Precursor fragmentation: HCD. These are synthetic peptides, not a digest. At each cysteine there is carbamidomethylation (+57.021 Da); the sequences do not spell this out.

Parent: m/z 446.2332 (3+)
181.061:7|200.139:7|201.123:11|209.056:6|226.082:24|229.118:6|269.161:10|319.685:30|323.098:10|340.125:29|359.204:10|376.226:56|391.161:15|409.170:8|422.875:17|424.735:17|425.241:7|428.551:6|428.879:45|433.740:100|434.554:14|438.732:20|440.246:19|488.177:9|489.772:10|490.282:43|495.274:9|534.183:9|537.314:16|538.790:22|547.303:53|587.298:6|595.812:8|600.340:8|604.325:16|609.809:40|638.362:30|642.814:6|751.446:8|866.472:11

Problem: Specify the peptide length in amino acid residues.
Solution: Residue count: 11.

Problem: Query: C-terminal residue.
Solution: Lysine (K)

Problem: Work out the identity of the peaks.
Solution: 201.12 internal-LD-CO, 226.08 b(2)-H2O, 229.12 internal-LD, 269.16 y(4)++, 319.69 y(5)++, 340.13 b(3)-H2O, 376.23 y(6)++, 424.74 y(7)-H2O++, 433.74 y(7)++, 490.28 y(8)++, 537.31 y(4), 538.79 y(9)-NH3++, 547.30 y(9)++, 595.81 y(10)-NH3++, 604.33 y(10)++, 638.36 y(5), 751.45 y(6), 866.47 y(7)

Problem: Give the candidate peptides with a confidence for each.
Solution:
1) ENNLDLTSRFK [99%]

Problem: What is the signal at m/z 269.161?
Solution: That's y(4)++ at m/z 269.161, in other words the last 4 residues (SRFK), charge 2+.

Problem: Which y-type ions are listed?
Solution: y4, y5, y6, y7, y8, y9 and y10.